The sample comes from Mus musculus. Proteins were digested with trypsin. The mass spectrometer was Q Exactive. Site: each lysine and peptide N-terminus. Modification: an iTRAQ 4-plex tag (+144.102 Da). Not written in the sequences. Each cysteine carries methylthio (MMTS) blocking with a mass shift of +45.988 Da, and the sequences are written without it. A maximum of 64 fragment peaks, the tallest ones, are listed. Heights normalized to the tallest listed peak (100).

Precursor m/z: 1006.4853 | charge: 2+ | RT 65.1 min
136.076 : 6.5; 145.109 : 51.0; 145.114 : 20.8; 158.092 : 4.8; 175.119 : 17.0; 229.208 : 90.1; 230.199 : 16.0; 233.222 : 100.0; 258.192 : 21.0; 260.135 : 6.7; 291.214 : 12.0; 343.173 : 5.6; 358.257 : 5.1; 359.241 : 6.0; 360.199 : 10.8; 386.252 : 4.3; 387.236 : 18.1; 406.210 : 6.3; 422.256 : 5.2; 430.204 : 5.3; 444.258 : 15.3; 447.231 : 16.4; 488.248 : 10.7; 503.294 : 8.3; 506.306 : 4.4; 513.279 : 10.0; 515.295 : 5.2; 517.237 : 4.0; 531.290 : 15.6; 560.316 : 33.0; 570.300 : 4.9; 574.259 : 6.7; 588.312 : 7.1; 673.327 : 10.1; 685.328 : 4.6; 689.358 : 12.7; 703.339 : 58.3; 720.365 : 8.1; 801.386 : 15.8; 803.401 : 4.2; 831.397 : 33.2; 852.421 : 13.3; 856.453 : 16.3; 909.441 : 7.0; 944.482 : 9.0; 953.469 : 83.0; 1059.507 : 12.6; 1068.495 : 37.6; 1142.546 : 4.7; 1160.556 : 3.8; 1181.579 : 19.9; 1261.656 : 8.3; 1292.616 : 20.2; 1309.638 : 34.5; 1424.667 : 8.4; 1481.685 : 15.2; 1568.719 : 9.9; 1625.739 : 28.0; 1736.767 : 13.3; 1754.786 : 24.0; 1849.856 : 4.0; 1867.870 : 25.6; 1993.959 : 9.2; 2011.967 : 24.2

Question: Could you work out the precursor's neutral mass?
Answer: Neutral mass = 2 × (m/z − 1.00728) = 2010.956 Da.

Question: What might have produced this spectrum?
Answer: IEGSGDQIDTYELSGGAR, probability 99%

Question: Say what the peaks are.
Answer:
m/z 136.08: imm Y
m/z 145.11: whole tag
m/z 158.09: y1-NH3
m/z 175.12: y1
m/z 230.20: a1
m/z 258.19: b1
m/z 343.17: y4-NH3
m/z 359.24: a2
m/z 360.20: y4
m/z 387.24: b2
m/z 430.20: y5-NH3
m/z 444.26: b3
m/z 447.23: y5
m/z 503.29: a4
m/z 513.28: b4-H2O
m/z 531.29: b4
m/z 560.32: y6
m/z 570.30: b5-H2O
m/z 588.31: b5
m/z 685.33: b6-H2O
m/z 689.36: y7
m/z 703.34: b6
m/z 803.40: a7
m/z 831.40: b7
m/z 852.42: y8
m/z 944.48: b8
m/z 953.47: y9
m/z 1059.51: b9
m/z 1068.50: y10
m/z 1142.55: b10-H2O
m/z 1160.56: b10
m/z 1181.58: y11
m/z 1292.62: y12-NH3
m/z 1309.64: y12
m/z 1424.67: y13
m/z 1481.69: y14
m/z 1568.72: y15
m/z 1625.74: y16
m/z 1736.77: y17-H2O
m/z 1754.79: y17
m/z 2011.97: precursor

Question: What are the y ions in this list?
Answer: y1, y4, y5, y6, y7, y8, y9, y10, y11, y12, y13, y14, y15, y16 and y17.

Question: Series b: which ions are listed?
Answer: b1, b2, b3, b4, b5, b6, b7, b8, b9 and b10.